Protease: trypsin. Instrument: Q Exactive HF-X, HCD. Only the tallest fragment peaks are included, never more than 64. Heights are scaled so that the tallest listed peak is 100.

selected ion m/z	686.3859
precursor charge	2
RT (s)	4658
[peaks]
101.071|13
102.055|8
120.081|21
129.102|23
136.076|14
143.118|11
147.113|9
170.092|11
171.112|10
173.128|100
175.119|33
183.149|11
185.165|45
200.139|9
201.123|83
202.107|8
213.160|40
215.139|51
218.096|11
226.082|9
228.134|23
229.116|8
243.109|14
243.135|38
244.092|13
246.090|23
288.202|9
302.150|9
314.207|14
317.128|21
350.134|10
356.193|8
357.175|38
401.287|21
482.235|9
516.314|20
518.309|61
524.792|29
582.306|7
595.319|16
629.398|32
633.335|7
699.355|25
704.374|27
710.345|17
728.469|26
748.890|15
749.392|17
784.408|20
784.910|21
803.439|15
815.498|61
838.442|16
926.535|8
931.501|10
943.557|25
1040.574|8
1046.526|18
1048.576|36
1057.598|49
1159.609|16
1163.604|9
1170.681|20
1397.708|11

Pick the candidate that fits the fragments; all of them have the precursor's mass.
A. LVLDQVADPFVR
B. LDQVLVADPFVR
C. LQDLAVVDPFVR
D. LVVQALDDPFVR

A, sequence LVLDQVADPFVR. For the b and y ions, the match counts are 9 for A, 7 for B, 4 for C and 5 for D.

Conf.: 0.99
Fragment matches: y1+ 175.119; y4+ 518.309; y5+ 633.335; y6+ 704.374; y7+ 803.439; y8+ 931.501; y9+ 1046.526; y10+ 1159.609; b2+ 213.160; a2+ 185.165; Imm-Q 101.071; Imm-F 120.081
Probable co-eluting peptide: LENMAVSFDPIKDIYSGR (3+), giving b2+ 243.135; b3+ 357.175; y4+ 482.235; y5+ 595.319; y6+ 710.345; y7+ 838.442; y9+ 1048.576; y10+ 1163.604; y12+ 1397.708